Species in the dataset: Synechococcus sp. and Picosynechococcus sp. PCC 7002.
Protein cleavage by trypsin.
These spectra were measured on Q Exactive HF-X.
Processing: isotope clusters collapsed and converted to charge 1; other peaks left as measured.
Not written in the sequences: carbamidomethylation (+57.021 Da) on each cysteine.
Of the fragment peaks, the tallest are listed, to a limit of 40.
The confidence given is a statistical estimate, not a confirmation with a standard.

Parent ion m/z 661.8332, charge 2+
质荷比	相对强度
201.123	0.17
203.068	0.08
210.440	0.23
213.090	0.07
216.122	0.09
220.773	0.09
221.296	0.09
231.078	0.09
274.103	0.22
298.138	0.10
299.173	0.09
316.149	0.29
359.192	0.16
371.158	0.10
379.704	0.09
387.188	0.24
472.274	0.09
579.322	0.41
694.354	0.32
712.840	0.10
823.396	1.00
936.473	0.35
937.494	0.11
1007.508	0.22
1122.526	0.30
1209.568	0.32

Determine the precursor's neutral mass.
That works out to 1321.652 Da: (m/z − 1.00728) × 2.

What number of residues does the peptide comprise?
It has 12 residues.

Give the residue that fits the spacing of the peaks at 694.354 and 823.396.
Peak-to-peak difference 129.042; matches glutamate (E), residue mass 129.043.

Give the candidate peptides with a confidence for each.
ISDAIEDGSFLR
Estimated confidence: very high
Runners-up: -

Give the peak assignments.
y5 = 579.322; y6 = 694.354; y7 = 823.396; y8 = 936.473; y9 = 1007.508; y10 = 1122.526; y11 = 1209.568; b2 = 201.123; b3 = 316.149; b4 = 387.188; b3-H2O = 298.138; a4 = 359.192; int SDA = 274.103

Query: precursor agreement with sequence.
Computed m/z 661.8330, giving +0.3 ppm error.